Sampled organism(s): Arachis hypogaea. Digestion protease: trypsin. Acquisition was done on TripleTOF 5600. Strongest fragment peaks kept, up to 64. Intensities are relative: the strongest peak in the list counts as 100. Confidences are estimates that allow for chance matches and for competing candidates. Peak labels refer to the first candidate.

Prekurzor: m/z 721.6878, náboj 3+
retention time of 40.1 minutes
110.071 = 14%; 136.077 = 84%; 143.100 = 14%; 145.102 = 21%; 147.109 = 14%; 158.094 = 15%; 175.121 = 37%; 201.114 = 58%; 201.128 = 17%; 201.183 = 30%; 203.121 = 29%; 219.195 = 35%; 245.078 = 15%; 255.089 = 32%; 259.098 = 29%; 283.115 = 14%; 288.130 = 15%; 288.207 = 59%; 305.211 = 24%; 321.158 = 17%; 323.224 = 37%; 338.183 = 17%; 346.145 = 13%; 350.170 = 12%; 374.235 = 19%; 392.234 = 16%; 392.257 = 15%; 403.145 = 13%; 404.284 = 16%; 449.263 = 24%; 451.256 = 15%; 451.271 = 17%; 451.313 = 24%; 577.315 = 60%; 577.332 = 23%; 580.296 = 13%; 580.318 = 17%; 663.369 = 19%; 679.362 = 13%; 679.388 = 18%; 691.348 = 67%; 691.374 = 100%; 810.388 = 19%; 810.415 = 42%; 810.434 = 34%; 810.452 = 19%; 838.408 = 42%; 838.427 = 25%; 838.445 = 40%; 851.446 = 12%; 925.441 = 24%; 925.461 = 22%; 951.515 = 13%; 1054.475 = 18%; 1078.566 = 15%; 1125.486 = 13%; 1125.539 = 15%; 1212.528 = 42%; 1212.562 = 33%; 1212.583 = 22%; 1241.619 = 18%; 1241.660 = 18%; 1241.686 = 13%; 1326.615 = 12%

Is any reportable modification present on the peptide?
Yes. To be listed: an iTRAQ 8-plex tag on the N-terminus.

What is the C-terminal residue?
Arginine [R].

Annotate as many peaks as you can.
b4+ 691.37
immonium Y 136.08
y6+ 810.42
b5+ 838.45
y1+ 175.12
y10+ 1212.56
b2+ 449.26
y7+ 925.44
b3+ 577.33
a5+ 810.45
y8+ 1054.48
y5+ 679.39
y2-NH3+ 321.16
y2+ 338.18
y3+ 451.27
y4+ 580.32
y1-NH3+ 158.09
y9+ 1125.54
b6+ 951.52
DMV internal 346.15

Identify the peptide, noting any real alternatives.
(itraq8)-SGQNFLSAEDMVELYR (firm, 99%)

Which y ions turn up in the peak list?
y1, y2, y3, y4, y5, y6, y7, y8, y9 and y10.

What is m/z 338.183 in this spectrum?
m/z 338.183: y2+, the last 2 residues (YR), charge 1+.